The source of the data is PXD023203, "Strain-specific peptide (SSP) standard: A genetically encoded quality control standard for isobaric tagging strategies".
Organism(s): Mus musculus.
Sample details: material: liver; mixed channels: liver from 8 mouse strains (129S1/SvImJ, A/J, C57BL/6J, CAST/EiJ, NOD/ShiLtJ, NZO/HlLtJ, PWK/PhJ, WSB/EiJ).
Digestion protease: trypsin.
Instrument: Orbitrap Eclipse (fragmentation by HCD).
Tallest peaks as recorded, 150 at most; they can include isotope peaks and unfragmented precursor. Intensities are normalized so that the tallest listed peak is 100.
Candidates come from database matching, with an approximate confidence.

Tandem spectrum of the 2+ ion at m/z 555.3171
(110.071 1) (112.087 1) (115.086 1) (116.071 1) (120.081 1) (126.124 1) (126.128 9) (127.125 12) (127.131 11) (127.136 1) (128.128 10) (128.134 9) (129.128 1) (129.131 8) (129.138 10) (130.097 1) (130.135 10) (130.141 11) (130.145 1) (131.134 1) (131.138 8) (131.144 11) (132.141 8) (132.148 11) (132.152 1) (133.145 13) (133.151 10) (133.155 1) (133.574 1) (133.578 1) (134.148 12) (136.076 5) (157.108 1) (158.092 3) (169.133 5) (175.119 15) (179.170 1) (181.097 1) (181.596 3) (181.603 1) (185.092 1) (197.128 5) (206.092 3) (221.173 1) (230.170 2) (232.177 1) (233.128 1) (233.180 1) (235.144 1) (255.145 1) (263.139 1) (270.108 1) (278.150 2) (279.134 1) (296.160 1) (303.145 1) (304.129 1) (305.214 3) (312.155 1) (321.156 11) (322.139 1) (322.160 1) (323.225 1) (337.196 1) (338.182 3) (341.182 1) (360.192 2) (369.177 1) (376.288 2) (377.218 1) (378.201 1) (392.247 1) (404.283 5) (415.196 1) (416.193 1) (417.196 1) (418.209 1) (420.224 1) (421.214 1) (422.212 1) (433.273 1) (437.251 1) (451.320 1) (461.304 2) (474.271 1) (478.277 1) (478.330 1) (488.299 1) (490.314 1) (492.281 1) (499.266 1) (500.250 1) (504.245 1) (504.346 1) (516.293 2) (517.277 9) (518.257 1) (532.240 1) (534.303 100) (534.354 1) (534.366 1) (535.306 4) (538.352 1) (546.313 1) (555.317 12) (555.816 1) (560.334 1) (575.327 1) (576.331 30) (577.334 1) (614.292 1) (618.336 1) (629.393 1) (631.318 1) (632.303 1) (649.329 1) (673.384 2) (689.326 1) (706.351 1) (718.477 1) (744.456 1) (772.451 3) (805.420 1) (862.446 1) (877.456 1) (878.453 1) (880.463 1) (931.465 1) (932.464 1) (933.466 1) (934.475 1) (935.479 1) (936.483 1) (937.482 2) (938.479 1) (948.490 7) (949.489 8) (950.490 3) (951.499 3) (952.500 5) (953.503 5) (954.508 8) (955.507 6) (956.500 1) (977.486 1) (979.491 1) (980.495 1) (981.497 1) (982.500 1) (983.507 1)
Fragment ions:
175.119	y_1
338.182	y_2
437.251	y_3
534.303	y_4
649.329	y_5
706.351	y_6
404.283	b_1
461.304	b_2
576.331	b_3
673.384	b_4
772.451	b_5
157.108	y_1-H2O
158.092	y_1-NH3
321.156	y_2-NH3
420.224	y_3-NH3
516.293	y_4-H2O
517.277	y_4-NH3
631.318	y_5-H2O
632.303	y_5-NH3
689.326	y_6-NH3
376.288	a_1
744.456	a_5
546.313	parent-H2O 2+
555.317	parent 2+
169.133	PV-CO internal
197.128	PV internal
235.144	VY-CO internal
263.139	VY internal
270.108	GDP internal
312.155	DPV internal
360.192	PVY internal
369.177	GDPV internal
112.087	imm. R-NH3
136.076	imm. Y
305.214	tag ion
126.124	reporter
126.128	reporter
127.125	reporter
127.131	reporter
127.136	reporter
128.128	reporter
128.134	reporter
129.128	reporter
129.131	reporter
129.138	reporter
130.135	reporter
130.141	reporter
130.145	reporter
131.134	reporter
131.138	reporter
131.144	reporter
132.141	reporter
132.148	reporter
132.152	reporter
133.145	reporter
133.151	reporter
133.155	reporter
134.148	reporter
322.160	y_2-NH3 isotope
535.306	y_4 isotope
555.816	parent 2+ isotope
577.334	b_3 isotope
Sequence: (tmtpro)-VGDPVYR
P(correct): 99%
Other candidates: none found
PTMs: a TMTpro tag on the N-terminus
Elemental formula: C44[13C]7H81N11[15N]2O14
Theoretical neutral mass: 1108.6201 Da
Precursor mass error: -0.5 ppm
Bonds covered: 6 of 6
Order taken from the database: none